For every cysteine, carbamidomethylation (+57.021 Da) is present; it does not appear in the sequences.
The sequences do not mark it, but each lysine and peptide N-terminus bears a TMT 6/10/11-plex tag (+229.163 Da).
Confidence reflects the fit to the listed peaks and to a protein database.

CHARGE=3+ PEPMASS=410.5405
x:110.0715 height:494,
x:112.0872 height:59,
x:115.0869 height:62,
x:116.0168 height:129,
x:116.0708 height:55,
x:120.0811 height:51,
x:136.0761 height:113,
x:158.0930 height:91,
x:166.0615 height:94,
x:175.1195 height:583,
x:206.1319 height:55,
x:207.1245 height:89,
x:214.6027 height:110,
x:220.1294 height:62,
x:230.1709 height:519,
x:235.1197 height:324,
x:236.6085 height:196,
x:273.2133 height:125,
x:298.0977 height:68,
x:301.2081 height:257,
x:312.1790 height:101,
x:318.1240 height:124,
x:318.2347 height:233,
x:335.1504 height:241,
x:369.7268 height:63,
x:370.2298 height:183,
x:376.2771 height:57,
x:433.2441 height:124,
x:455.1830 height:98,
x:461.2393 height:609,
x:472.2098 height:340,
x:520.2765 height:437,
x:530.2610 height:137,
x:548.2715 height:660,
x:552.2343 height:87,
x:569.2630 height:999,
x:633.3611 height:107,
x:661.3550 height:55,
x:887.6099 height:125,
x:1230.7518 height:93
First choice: ACSLPHCR
Assignment confidence: high, 99%
Formula: C47[13C]4H85N16[15N]O14S2; Error: -0.9 ppm; Protein match: CREB-binding protein (CREBBP, Q92793); Organism: Homo sapiens; Order taken from the database: none
Labelled peaks: {"175.1195": "y1", "335.1504": "y2", "472.2098": "y3", "236.6085": "y3^2+", "569.2630": "y4", "301.2081": "b1", "461.2393": "b2", "548.2715": "b3", "661.3550": "b4", "158.0930": "y1-17", "318.1240": "y2-17", "455.1830": "y3-17", "552.2343": "y4-17", "530.2610": "b3-18", "273.2133": "a1", "433.2441": "a2", "520.2765": "a3", "633.3611": "a4", "207.1245": "internal-PH-28", "235.1197": "internal-PH", "298.0977": "internal-HC", "110.0715": "Imm-H", "112.0872": "Imm-R-17", "230.1709": "tag ion"}

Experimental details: This one is from Homo sapiens. Recorded for this sample: strain: iPSC line with NKX2-1 GFP and SFTPC tdTomato reporters; material: iPSC-derived alveolar epithelial type 2 cells; genotype: doxycycline-inducible KRAS G12D in AAVS1; extract: whole proteome; tmt mix: doxycycline vs vehicle. Protease for the digest: trypsin. Instrument | Q Exactive HF-X. Fragments with a clear isotope pattern were recalculated as singly charged ions.